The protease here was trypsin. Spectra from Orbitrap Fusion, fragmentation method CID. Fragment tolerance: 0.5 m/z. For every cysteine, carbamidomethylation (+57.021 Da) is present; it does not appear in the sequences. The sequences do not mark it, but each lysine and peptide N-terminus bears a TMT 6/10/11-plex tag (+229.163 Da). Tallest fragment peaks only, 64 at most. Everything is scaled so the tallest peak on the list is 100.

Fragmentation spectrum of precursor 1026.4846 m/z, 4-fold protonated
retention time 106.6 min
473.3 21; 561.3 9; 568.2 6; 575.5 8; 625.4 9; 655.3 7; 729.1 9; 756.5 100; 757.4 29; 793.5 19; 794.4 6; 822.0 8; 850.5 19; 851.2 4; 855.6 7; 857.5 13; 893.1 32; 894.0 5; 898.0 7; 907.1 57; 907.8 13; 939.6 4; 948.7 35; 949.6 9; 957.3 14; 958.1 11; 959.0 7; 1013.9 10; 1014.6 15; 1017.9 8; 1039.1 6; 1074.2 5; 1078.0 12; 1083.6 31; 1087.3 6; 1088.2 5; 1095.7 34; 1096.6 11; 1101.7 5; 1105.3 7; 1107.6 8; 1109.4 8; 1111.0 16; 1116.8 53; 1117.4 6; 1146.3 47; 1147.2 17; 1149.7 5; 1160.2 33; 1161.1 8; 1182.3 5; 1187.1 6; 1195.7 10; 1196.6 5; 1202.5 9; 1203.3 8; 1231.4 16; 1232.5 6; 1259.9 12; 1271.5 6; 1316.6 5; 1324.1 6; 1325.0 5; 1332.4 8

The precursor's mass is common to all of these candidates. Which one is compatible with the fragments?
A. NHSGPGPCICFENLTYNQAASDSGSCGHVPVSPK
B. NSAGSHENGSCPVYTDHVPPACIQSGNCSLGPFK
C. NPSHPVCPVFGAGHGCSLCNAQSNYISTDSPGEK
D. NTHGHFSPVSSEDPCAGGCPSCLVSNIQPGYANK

A
The number of matched b and y ions is 30 for A, 6 for B, 3 for C and 4 for D.

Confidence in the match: near certain
Assigned peaks: y2 = 473.3 | y5 = 756.5 | y6 = 855.6 | y14^2 = 822.0 | y15^2 = 857.5 | y16^2 = 893.1 | y18^2 = 1013.9 | y19^2 = 1095.7 | y20^2 = 1146.3 | y22^2 = 1259.9 | y23^2 = 1324.1 | b3 = 568.2 | b4 = 625.4 | b9 = 1149.7 | b9^2 = 575.5 | b10^2 = 655.3 | b11^2 = 729.1 | b12^2 = 793.5 | b13^2 = 850.5 | b14^2 = 907.1 | b16^2 = 1039.1 | b18^2 = 1160.2 | b19^2 = 1195.7 | b20^2 = 1231.4 | b22^2 = 1332.4 | b28^3 = 1083.6 | b29^3 = 1116.8 | y17^2 or b15^2 = 957.3 | y21^2 or y32-18^3 = 1202.5 | y5 isotope = 757.4